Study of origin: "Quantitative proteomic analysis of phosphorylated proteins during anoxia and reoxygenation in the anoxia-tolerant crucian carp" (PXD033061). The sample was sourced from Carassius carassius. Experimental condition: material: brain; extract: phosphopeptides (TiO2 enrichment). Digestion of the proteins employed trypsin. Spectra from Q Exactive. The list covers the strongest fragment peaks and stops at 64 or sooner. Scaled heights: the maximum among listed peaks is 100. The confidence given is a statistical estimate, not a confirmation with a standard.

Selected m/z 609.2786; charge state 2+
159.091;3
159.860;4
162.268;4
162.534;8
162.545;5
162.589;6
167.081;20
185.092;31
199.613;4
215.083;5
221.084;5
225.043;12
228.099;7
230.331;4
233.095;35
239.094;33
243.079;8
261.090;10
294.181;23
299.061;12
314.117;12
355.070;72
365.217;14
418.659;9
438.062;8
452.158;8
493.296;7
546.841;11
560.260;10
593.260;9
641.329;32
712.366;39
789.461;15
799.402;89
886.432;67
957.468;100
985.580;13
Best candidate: EMASSAFEAFK
Confidence in the match: confident
Modifications: none; Formula: C54H80N12O18S; Calculated mass: 1216.5434 Da; Precursor mass error: -0.6 ppm; Share of listed intensity explained: 57%; Bonds covered: 7 of 10; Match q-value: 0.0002; Protein match: CCR4-NOT transcription complex subunit 10 (LOC113116187, A0A6P6R374); Neutral mass: 1216.543 Da; Residues the ladder does not order: E1-M2, F7-E8, F10-K11
Marked peaks: a2 (233.095) | b2-H2O (243.079) | b2 (261.090) | y2 (294.181) | b3-H2O (314.117) | y3 (365.217) | y5 (641.329) | y6 (712.366) | y7 (799.402) | y8 (886.432) | y9 (957.468)